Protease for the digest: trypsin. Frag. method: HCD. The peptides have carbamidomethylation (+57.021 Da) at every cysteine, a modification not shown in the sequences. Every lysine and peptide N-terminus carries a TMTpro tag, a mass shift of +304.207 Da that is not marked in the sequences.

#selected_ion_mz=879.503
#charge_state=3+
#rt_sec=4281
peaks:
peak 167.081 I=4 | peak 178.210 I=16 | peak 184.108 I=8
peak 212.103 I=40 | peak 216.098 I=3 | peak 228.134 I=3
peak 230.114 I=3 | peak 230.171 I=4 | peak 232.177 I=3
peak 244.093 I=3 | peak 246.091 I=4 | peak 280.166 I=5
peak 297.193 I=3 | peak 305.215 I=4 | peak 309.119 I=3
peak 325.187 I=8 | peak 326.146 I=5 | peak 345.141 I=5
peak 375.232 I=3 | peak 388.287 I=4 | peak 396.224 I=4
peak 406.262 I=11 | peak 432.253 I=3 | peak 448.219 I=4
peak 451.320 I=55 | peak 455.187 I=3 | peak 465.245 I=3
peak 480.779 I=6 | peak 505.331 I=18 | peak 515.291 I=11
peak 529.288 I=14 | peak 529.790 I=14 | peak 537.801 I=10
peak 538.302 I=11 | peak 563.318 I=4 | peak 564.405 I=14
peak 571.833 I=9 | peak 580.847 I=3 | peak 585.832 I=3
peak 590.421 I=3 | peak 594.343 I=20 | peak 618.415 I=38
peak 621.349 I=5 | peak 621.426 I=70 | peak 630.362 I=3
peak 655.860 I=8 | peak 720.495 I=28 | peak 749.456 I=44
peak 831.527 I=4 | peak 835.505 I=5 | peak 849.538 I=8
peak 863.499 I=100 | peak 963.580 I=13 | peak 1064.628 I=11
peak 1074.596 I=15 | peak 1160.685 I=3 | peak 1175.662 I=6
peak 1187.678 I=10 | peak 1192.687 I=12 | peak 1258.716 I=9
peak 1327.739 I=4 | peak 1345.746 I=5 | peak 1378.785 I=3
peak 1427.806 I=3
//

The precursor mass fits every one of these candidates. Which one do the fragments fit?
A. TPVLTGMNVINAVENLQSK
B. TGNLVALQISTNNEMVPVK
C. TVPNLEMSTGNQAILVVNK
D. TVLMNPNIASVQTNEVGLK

Which one? D, TVLMNPNIASVQTNEVGLK. Ion types: b and y; matched: 3 for A, 2 for B, 3 for C and 18 for D.

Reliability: 99%
Interpreted peaks:
b5	863.499
y3	621.426
y1	451.320
b4	749.456
int NP	212.103
b3	618.415
y4	720.495
b2	505.331
b7	1074.596
y2	564.405
y6	963.580
y8	1192.687
y7	1064.628
b1	406.262
b8	1187.678
b9	1258.716
int PNI	325.187
y5	849.538
int NP-28	184.108
y8-17	1175.662
b10	1345.746
a5	835.505
int NPN	326.146
int TNE	345.141
whole tag	305.215
y5-18	831.527
int PNIA	396.224
b10-18	1327.739
int MN	246.091
y10	1378.785
int NI	228.134
int QT	230.114
int TN	216.098
int NE	244.093
a3	590.421